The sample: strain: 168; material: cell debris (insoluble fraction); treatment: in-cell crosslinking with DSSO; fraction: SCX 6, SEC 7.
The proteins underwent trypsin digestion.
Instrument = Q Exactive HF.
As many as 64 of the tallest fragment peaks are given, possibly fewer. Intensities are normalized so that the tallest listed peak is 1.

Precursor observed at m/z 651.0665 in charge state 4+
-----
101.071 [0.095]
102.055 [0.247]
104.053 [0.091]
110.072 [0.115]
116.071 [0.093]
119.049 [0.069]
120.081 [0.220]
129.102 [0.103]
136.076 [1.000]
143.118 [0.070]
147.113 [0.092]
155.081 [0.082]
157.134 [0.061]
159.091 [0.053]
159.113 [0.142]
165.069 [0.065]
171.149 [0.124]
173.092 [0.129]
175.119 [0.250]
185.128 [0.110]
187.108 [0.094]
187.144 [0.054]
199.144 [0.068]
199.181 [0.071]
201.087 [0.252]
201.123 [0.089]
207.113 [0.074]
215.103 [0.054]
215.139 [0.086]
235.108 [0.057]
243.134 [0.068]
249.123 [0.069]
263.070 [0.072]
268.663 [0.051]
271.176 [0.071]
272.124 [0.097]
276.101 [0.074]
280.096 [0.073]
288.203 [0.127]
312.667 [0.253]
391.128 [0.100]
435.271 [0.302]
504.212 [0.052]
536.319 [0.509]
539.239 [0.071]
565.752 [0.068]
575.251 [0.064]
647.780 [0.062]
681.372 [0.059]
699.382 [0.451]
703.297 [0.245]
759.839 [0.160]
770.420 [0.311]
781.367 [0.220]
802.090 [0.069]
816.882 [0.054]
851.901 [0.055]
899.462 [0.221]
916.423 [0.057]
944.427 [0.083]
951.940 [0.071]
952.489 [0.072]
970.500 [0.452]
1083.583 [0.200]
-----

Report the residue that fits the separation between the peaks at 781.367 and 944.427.
Observed difference: 163.060. Matching residue: tyrosine (Y). Residue mass: 163.063.

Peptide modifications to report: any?
Yes: oxidation on M11.

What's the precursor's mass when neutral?
With 1.00728 as the proton mass, (m/z − 1.00728) × 4 = 2600.237 Da.

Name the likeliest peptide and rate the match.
{"MVHNGIEYADM[Oxidation]QLIAEAYTFLR": "99%"}

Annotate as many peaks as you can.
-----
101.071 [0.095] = Q immonium
102.055 [0.247] = E immonium
104.053 [0.091] = M immonium
110.072 [0.115] = H immonium
116.071 [0.093] = none
119.049 [0.069] = none
120.081 [0.220] = F immonium
129.102 [0.103] = none
136.076 [1.000] = Y immonium
143.118 [0.070] = none
147.113 [0.092] = none
155.081 [0.082] = none
157.134 [0.061] = IA-CO internal
159.091 [0.053] = none
159.113 [0.142] = none
165.069 [0.065] = none
171.149 [0.124] = none
173.092 [0.129] = AE-CO internal
175.119 [0.250] = y1
185.128 [0.110] = IA internal
187.108 [0.094] = none
187.144 [0.054] = none
199.144 [0.068] = none
199.181 [0.071] = none
201.087 [0.252] = AE internal
201.123 [0.089] = none
207.113 [0.074] = YA-CO internal
215.103 [0.054] = none
215.139 [0.086] = IE-CO internal
235.108 [0.057] = YA internal
243.134 [0.068] = IE internal
249.123 [0.069] = TF internal
263.070 [0.072] = DM[Oxidation] internal
268.663 [0.051] = y4²⁺
271.176 [0.071] = y2-NH3
272.124 [0.097] = AEA internal
276.101 [0.074] = M[Oxidation]Q internal
280.096 [0.073] = none
288.203 [0.127] = y2
312.667 [0.253] = none
391.128 [0.100] = DM[Oxidation]Q internal
435.271 [0.302] = y3
504.212 [0.052] = DM[Oxidation]QL internal
536.319 [0.509] = y4
539.239 [0.071] = b5
565.752 [0.068] = b10²⁺
575.251 [0.064] = none
647.780 [0.062] = none
681.372 [0.059] = y5-H2O
699.382 [0.451] = y5
703.297 [0.245] = b12²⁺
759.839 [0.160] = b13²⁺
770.420 [0.311] = y6
781.367 [0.220] = b7
802.090 [0.069] = none
816.882 [0.054] = none
851.901 [0.055] = b15²⁺
899.462 [0.221] = y7
916.423 [0.057] = b16²⁺
944.427 [0.083] = b8
951.940 [0.071] = b17²⁺
952.489 [0.072] = y8-H2O
970.500 [0.452] = y8
1083.583 [0.200] = y9
-----

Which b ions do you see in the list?
b5, b7, b8, b10, b12, b13, b15, b16 and b17.